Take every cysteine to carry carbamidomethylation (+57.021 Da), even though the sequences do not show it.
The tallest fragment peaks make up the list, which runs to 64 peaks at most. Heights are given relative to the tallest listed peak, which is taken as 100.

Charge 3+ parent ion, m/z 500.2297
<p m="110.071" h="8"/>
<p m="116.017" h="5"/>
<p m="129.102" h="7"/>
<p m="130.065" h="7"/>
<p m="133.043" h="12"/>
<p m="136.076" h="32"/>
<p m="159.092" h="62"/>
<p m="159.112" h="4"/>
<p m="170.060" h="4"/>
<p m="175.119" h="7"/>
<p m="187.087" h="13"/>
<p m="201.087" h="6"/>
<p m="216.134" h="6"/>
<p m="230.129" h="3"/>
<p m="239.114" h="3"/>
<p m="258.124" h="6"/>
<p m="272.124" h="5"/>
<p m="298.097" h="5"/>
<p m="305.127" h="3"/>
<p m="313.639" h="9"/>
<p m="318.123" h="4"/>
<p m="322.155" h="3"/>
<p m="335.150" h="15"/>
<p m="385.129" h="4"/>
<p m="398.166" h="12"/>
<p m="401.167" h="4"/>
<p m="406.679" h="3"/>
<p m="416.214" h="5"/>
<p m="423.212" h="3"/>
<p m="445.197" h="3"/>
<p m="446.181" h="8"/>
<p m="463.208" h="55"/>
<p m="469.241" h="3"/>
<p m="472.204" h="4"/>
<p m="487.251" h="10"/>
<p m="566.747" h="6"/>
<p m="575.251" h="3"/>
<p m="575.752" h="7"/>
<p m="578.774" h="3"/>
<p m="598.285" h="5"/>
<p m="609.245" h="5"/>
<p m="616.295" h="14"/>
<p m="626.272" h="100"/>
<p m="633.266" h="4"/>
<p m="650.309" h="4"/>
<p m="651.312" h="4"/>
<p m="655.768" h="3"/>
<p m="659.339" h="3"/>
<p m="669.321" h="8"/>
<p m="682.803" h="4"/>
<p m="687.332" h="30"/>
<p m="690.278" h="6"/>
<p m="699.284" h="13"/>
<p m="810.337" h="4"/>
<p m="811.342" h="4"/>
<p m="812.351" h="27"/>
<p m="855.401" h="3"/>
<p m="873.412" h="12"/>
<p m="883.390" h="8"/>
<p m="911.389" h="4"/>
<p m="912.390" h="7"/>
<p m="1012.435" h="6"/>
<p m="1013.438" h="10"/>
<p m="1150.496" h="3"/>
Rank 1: SKAEAEAWYQCR
Assignment confidence: firm, 99%
PTMs: only the fixed ones
Molecular formula: C64H95N19O21S
Share of listed intensity explained: 76%
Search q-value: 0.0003
Taxon: Homo sapiens
Residues the ladder does not order: S1-K2, A3-E4
What each peak is:
175.119	y1
335.150	y2
463.208	y3
626.272	y4
313.639	y4²⁺
812.351	y5
406.679	y5²⁺
883.390	y6
1012.435	y7
216.134	b2
416.214	b4
487.251	b5
616.295	b6
687.332	b7
873.412	b8
318.123	y2-NH3
445.197	y3-H2O
446.181	y3-NH3
609.245	y4-NH3
305.127	y4-NH3²⁺
398.166	y5-NH3²⁺
469.241	b5-H2O
598.285	b6-H2O
669.321	b7-H2O
855.401	b8-H2O
659.339	a7
201.087	int AE
230.129	int AW-CO
258.124	int AW
272.124	int AEA
401.167	int AEAE
133.043	imm C(cam)
136.076	imm Y
159.092	imm W

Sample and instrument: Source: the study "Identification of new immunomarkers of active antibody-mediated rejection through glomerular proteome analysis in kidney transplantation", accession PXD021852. The sample analysed here came from Homo sapiens. The protease here was trypsin. Run on Orbitrap Fusion Lumos.